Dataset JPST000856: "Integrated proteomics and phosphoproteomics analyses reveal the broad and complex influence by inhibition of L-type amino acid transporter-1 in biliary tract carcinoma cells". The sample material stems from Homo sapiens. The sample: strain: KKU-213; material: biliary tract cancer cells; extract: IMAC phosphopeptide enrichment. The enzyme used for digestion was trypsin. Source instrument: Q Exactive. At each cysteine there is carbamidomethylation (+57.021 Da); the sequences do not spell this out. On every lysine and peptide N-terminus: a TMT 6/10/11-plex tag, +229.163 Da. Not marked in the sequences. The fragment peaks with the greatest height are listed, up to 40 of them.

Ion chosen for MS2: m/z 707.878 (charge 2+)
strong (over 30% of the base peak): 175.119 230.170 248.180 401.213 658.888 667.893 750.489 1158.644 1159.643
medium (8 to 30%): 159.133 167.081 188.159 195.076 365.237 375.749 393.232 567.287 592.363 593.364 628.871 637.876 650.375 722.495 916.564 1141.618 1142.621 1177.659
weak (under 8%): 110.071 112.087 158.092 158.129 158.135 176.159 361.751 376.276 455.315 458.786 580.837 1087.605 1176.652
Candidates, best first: {"YKPS[Phospho]PER": "confident, 99%"}
Elemental formula: C55[13C]8H102N13[15N]2O19P | Calculated mass: 1413.7423 Da | Matched intensity: 54% | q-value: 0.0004 | Measured neutral mass: 1413.741 Da | Stretches of unproven order: P3-S4, P5-E6
Peak identities:
imm R-NH3 112.087
y(1)-NH3+ 158.092
y(1)+ 175.119
tag ion 230.170
a(1)+ 365.237
b(1)+ 393.232
y(3)+ 401.213
int KP 455.315
b(4)-H3PO4++ 458.786
y(5)-H3PO4+ 567.287
p-H3PO4++ 658.888
a(2)+ 722.495
b(2)+ 750.489
b(4)-H3PO4+ 916.564